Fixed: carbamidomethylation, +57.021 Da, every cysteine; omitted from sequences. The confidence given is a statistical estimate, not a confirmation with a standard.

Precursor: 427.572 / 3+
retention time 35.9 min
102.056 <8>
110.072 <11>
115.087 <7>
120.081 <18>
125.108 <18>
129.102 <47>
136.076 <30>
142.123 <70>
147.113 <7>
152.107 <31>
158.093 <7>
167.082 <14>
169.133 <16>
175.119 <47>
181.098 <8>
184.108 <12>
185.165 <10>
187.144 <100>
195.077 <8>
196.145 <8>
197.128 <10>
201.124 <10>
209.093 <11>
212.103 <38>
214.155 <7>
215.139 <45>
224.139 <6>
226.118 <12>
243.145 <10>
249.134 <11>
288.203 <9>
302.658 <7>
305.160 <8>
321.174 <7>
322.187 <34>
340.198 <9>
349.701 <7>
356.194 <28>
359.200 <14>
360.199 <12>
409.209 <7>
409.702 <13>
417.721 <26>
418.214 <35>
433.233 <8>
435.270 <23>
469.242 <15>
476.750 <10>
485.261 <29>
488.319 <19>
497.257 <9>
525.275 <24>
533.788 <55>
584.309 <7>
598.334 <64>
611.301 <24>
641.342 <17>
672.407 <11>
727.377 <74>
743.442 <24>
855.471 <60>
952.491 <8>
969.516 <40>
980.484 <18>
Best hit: LTPNKEYIFR
Confidence: 99%
Matched intensity: 59% | Protein match: Titin (Ttn, A2ASS6) | Residues: 15636-15645 | Observed mass: 1279.694 Da | Stretches of unproven order: none
Peak identities: {"175.119": "y1 +R", "322.187": "y2 +F", "435.270": "y3 +I", "598.334": "y4 +Y", "727.377": "y5 +E", "855.471": "y6 +K", "969.516": "y7 +N", "485.261": "y7(2+)", "533.788": "y8(2+) +P", "356.194": "y8(3+)", "584.309": "y9(2+) +T", "215.139": "b2 +LT", "158.093": "y1-NH3", "305.160": "y2-NH3", "952.491": "y7-NH3", "476.750": "y7-NH3(2+)", "525.275": "y8-NH3(2+)", "197.128": "b2-H2O", "409.209": "b4-NH3", "187.144": "a2", "184.108": "internal-PN-CO", "212.103": "internal-PN", "243.145": "internal-NK", "340.198": "internal-PNK", "469.242": "internal-PNKE", "102.056": "imm(E)", "120.081": "imm(F)", "136.076": "imm(Y)"}

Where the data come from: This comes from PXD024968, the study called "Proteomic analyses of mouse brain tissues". Organism of origin: Mus musculus. The study examines brain proteome changes in a creatine transporter (Slc6a8) knockout mouse model of creatine transporter deficiency and the effect of intranasal dodecyl creatine ester treatment. Label-free proteomics was done on cortex, hippocampus, cerebellum, brain stem and muscle from wild-type, vehicle-treated knockout and treated knockout mice (8 per group). This run set holds vehicle-treated knockout and wild-type mice. Cleavage enzyme: trypsin. Acquisition: HCD on Q Exactive HF.